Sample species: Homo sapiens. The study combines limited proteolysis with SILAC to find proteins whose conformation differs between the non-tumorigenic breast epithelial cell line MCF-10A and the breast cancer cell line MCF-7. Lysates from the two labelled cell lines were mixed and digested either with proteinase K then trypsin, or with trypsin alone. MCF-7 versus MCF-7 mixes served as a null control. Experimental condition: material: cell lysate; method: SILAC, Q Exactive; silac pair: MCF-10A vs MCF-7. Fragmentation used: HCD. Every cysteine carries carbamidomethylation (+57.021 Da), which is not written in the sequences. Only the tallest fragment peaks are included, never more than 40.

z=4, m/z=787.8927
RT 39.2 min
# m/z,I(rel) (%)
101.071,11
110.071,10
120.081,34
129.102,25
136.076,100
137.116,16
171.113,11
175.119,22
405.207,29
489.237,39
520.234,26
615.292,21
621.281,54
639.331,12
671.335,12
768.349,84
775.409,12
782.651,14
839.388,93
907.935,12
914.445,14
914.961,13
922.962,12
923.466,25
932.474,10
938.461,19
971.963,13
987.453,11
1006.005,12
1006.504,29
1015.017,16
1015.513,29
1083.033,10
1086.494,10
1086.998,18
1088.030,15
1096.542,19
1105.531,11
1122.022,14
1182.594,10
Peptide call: QHGKVEIIANDQGNRTTPSYVAFTDTER picked at isotope +1
Conf.: 90%
Elemental formula: C134H211N41O47; Intensity explained: 72%; Cleavages seen: 11 of 27; Measured neutral mass: 3147.542 Da (M+1 peak); Order not shown by the fragments: Q1-I8, N10-D11, G13-Y20, T26-E27
Annotated peaks: 175.12: y1 | 405.21: y3 | 520.23: y4 | 621.28: y5 | 768.35: y6 | 839.39: y7 | 938.46: y8 | 907.94: y16++ | 971.96: y17++ | 1086.49: y19++ | 1122.02: y20++ | 1105.53: b20++ | 775.41: b7-NH3 | 922.96: b17-H2O++ | 923.47: b17-NH3++ | 1015.02: b19-H2O++ | 1015.51: b19-NH3++ | 1096.54: b20-H2O++ | 101.07: a1 | 171.11: VA internal | 110.07: immonium H | 120.08: immonium F | 136.08: immonium Y | 1087.00: y19++ isotope